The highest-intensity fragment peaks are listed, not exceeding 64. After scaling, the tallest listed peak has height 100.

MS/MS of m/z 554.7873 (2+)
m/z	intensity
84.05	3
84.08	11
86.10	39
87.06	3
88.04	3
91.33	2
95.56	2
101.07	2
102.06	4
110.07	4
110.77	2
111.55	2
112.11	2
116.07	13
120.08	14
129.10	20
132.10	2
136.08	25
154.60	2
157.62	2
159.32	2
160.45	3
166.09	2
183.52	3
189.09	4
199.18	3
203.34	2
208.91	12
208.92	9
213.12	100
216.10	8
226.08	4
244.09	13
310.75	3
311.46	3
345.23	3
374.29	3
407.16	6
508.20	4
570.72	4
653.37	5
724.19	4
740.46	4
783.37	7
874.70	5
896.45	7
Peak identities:
ion	m/z
y1	116.07
y2	213.12
b2	244.09
b3	407.16
b4	508.20
b6	783.37
b7	896.45
b2-H2O	226.08
a1	87.06
a2	216.10
E-H2O immonium	84.05
K-NH3 immonium	84.08
L/I immonium	86.10
E immonium	102.06
F immonium	120.08
Y immonium	136.08
Plausible peptides: {"NEYTKFIPP": 0.99}
Chemical formula: C53H77N11O15; Calculated mass: 1107.5601 Da; Mass error: -0.0 ppm; Intensity explained: 69%; Measured neutral mass: 1107.560 Da; Order not shown by the fragments: N1-E2, K5-F6

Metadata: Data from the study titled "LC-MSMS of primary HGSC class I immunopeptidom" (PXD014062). The material is from Homo sapiens. Conditions of this sample: material: ovarian tumor tissue; clinical group: high-grade serous ovarian carcinoma; extract: MHC class I immunoprecipitated peptides (W6/32). The peptides went into the measurement without being digested by a protease. Instrument of acquisition: Q Exactive HF.